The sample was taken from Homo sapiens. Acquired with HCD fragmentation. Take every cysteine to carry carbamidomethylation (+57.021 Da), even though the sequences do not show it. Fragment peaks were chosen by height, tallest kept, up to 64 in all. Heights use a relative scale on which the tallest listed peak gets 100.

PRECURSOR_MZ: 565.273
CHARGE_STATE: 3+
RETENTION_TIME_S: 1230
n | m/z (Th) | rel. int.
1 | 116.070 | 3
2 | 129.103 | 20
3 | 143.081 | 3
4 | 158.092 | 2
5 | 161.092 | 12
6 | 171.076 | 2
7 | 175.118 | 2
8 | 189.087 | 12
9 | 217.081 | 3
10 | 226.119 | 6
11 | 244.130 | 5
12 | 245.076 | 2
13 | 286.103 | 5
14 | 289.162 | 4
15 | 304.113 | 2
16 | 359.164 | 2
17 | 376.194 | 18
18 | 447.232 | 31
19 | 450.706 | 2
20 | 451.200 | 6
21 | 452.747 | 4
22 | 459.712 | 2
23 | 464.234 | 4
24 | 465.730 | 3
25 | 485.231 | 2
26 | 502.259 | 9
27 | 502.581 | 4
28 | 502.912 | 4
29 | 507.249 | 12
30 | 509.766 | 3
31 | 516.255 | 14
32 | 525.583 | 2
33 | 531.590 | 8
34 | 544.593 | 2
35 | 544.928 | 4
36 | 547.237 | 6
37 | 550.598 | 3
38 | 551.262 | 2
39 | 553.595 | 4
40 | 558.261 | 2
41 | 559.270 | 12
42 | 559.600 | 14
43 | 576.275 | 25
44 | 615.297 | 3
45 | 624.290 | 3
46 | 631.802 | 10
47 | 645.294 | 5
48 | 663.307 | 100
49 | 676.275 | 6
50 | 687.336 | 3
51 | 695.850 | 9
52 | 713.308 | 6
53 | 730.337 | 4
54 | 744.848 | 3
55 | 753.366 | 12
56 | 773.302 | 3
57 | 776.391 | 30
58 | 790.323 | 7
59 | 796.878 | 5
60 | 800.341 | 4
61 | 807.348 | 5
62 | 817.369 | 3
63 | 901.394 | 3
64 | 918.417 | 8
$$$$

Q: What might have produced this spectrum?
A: TSDKDENKLSEASGGR
Assignment confidence: 99%

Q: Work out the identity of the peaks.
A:
y1: 175.12
y3: 289.16
y4: 376.19
y5: 447.23
y6: 576.28
y7: 663.31
y8: 776.39
y9^2+: 452.75
y10^2+: 509.77
y12^2+: 631.80
y13^2+: 695.85
y13^3+: 464.23
y14^2+: 753.37
y14^3+: 502.58
y15^2+: 796.88
y15^3+: 531.59
b2: 189.09
b3: 304.11
b5: 547.24
b6: 676.28
b7: 790.32
b8: 918.42
b8^2+: 459.71
b9^2+: 516.26
b11^2+: 624.29
y1-NH3: 158.09
y4-NH3: 359.16
y6-H2O: 558.26
y7-H2O: 645.29
y13-NH3^2+: 687.34
y14-NH3^2+: 744.85
b2-H2O: 171.08
b3-H2O: 286.10
b7-NH3: 773.30
b8-NH3: 901.39
b8-H2O^2+: 450.71
b8-NH3^2+: 451.20
b9-H2O^2+: 507.25
b10-NH3^2+: 551.26
a2: 161.09
precursor-H2O^3+: 559.27
precursor-NH3^3+: 559.60
internal SE: 217.08
internal DK: 244.13
internal DE: 245.08
y14^3+ iso1: 502.91